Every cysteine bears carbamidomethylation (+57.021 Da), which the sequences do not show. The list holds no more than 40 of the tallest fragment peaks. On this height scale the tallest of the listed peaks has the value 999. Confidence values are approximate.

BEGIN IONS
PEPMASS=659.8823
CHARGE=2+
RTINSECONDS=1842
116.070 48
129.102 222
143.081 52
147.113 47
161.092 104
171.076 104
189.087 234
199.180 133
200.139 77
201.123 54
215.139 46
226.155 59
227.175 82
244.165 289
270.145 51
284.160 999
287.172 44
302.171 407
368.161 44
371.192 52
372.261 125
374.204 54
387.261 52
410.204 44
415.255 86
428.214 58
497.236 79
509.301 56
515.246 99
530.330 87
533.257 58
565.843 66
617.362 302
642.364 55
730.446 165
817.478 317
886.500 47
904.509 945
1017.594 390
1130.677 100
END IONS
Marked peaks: 147.113 = y1, 244.165 = y2, 372.261 = y3, 530.330 = y5, 617.362 = y6, 730.446 = y7, 817.478 = y8, 904.509 = y9, 1017.594 = y10, 509.301 = y10++, 1130.677 = y11, 565.843 = y11++, 189.087 = b2, 302.171 = b3, 415.255 = b4, 129.102 = y1-H2O, 226.155 = y2-H2O, 886.500 = y9-H2O, 171.076 = b2-H2O, 284.160 = b3-H2O, 161.092 = a2, 387.261 = a4, 199.180 = int LL-CO, 200.139 = int AK, 201.123 = int LS, 215.139 = int TL, 227.175 = int LL, 287.172 = int SAK, 374.204 = int SSAK
Best hit: STLLSSLSSAKPK
Match confidence: 0.99
Chemical formula: C57H103N15O20
Matched intensity: 90%
Neutral mass: 1317.750 Da
Order taken from the database: S1-T2, S9-A10

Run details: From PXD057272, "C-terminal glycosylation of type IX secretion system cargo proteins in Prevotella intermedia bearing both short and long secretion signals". Biological source: Prevotella intermedia ATCC 25611 = DSM 20706. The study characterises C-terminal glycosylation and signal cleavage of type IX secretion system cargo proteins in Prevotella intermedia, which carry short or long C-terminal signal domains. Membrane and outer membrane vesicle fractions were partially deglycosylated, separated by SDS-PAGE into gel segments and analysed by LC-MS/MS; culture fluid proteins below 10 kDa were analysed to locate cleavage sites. Sample conditions: strain: ATCC 25611; medium: brain-heart infusion and tryptic soy broth with hemin, vitamin K and cysteine; time: 24 h growth. The proteins had been digested by trypsin. Measured on Orbitrap Fusion Lumos.